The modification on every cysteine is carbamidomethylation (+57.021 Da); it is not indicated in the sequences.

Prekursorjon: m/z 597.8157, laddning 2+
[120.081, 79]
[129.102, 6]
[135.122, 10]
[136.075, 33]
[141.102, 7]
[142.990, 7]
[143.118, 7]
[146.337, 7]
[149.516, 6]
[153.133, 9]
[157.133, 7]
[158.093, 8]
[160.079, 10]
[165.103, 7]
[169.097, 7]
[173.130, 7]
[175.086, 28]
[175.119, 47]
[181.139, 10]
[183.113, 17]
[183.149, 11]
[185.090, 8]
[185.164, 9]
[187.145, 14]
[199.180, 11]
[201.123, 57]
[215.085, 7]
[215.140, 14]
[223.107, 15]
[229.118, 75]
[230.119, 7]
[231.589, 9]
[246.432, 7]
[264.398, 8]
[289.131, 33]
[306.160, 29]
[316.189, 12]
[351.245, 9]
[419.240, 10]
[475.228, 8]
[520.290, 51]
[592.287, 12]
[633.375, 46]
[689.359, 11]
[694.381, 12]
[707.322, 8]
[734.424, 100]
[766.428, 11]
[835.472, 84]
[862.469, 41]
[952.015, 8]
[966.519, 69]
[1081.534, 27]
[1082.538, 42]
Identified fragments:
mz,ion
175.12,y1 +R
306.16,y2 +M
419.24,y3 +I
520.29,y4 +T
633.38,y5 +L
734.42,y6 +T
835.47,y7 +T
966.52,y8 +M
1081.53,y9 +D
229.12,b2 +LD
158.09,y1-NH3
289.13,y2-NH3
201.12,a2
187.15,int(TL-CO)
215.14,int(TL)
316.19,int(TTL)
Call: LDMTTLTIMR - almost certain, 99%
PTMs: none | Calculated monoisotopic mass: 1193.6148 Da | Share of listed intensity explained: 57% | Backbone bonds with an ion: 9 of 9 | Source protein: 26S proteasome regulatory subunit 10B (PSMC6, P62333) | Neutral mass: 1193.617 Da | Residues the ladder does not order: none

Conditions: Biological source: Homo sapiens. For these spectra the fragmentation method was HCD.